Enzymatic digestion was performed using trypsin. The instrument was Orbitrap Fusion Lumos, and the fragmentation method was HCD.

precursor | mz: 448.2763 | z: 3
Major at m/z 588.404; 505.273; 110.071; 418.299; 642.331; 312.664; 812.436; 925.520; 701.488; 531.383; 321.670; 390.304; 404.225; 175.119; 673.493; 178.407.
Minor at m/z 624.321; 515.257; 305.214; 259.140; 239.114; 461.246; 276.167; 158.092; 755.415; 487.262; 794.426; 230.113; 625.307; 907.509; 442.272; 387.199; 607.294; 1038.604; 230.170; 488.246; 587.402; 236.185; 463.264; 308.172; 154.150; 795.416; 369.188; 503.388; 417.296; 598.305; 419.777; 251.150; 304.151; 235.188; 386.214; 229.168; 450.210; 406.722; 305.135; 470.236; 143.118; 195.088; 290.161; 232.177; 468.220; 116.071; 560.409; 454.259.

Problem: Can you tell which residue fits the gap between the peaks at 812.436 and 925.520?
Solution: Observed 113.084, residue mass 113.084, matched to leucine or isoleucine (L/I).

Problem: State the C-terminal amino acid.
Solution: R, that is, arginine.

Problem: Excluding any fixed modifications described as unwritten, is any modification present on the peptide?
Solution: Reportable modification: yes; a TMTpro tag on the N-terminus.

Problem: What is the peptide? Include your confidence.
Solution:
* (+304.21)-LLGIHTQTR 99%

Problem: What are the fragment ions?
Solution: 588.40 [b3], 505.27 [y4], 110.07 [imm(H)], 418.30 [b1], 642.33 [y5], 312.66 [y5-H2O++], 812.44 [y7], 925.52 [y8], 701.49 [b4], 531.38 [b2], 321.67 [y5++], 390.30 [a1], 404.23 [y3], 175.12 [y1], 673.49 [a4], 624.32 [y5-H2O], 305.21 [whole tag], 259.14 [y2-NH3], 239.11 [internal-HT], 276.17 [y2], 158.09 [y1-NH3], 755.42 [y6], 487.26 [y4-H2O], 794.43 [y7-H2O], 230.11 [internal-TQ], 625.31 [y5-NH3], 907.51 [y8-H2O], 442.27 [p-H2O+++], 387.20 [y3-NH3], 488.25 [y4-NH3], 463.26 [y8++], 308.17 [internal-GIH], 795.42 [y7-NH3], 503.39 [a2], 419.78 [b5++], 251.15 [internal-IH], 386.21 [y3-H2O], 406.72 [y7++], 468.22 [internal-HTQT], 560.41 [a3], 454.26 [y8-H2O++]

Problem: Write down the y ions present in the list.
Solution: y1, y2, y3, y4, y5, y6, y7 and y8.

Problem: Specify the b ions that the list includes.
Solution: b1, b2, b3, b4 and b5.